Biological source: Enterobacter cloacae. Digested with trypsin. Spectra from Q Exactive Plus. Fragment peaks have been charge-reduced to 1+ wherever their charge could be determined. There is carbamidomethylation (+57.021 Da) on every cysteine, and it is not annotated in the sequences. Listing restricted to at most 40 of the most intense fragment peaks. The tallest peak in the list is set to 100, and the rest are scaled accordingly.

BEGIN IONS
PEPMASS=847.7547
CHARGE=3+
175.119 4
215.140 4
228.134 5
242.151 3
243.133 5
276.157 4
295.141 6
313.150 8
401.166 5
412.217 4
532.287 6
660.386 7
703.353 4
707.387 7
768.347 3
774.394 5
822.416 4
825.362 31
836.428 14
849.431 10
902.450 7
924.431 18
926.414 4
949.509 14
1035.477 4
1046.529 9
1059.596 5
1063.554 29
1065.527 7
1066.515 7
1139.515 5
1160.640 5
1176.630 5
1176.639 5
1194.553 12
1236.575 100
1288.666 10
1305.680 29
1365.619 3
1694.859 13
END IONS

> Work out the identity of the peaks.
y_2 at 276.157, y_6 at 768.347, y_7 at 825.362, y_8 at 924.431, y_10 at 1139.515, y_11 at 1236.575, y_12 at 1365.619, b_2 at 242.151, b_7 at 707.387, b_8 at 836.428, b_9 at 949.509, b_10 at 1063.554, b_10++ at 532.287, b_11 at 1176.639, b_12 at 1305.680, y_9-NH3 at 1035.477, b_10-NH3 at 1046.529, b_12-NH3 at 1288.666, int. EL-CO at 215.140, int. LN at 228.134, int. EL at 243.133, int. PSQ-H2O at 295.141, int. PSQ at 313.150, int. PSQV at 412.217

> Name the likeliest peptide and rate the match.
1. LQGAHTVELNLEPSQVGSEFEEK, 99%

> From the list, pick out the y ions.
y2, y6, y7, y8, y10, y11 and y12.

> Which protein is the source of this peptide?
NAD-dependent protein deacylase (cobB, A0A7H8UI65), residues 231 to 253.

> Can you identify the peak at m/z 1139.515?
The ion y_10 accounts for m/z 1139.515: the last 10 residues (SQVGSEFEEK), charge 1+.